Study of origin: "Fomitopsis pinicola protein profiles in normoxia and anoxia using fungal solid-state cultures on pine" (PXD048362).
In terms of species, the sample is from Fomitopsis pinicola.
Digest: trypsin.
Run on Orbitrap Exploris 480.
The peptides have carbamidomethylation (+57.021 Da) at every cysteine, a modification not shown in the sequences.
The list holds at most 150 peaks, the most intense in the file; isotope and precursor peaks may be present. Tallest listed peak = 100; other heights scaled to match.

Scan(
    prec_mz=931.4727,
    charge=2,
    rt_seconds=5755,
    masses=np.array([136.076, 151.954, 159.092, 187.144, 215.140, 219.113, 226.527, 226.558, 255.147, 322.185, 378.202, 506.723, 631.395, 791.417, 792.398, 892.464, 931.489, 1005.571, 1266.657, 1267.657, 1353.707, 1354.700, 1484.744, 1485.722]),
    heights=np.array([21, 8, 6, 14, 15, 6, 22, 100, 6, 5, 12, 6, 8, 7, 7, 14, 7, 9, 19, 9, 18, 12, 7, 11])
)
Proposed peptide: TLYMSGGFLTCPIVFR (confidence 99%)
Mods: only the fixed ones
Calculated mass: 1860.9266 Da
Precursor error: +2.3 ppm
Bond coverage: 9 of 15
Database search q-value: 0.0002
Precursor neutral mass: 1860.931 Da
Order not shown by the fragments: T1-L2, G6-F8, P12-V14, F15-R16
Assignments:
m/z 136.076: Y immonium
m/z 187.144: a_2
m/z 215.140: b_2
m/z 322.185: y_2
m/z 378.202: b_3
m/z 631.395: y_5
m/z 791.417: y_6
m/z 892.464: y_7
m/z 1005.571: y_8
m/z 1266.657: y_11
m/z 1267.657: y_11 iso1
m/z 1353.707: y_12
m/z 1354.700: y_12 iso1
m/z 1484.744: y_13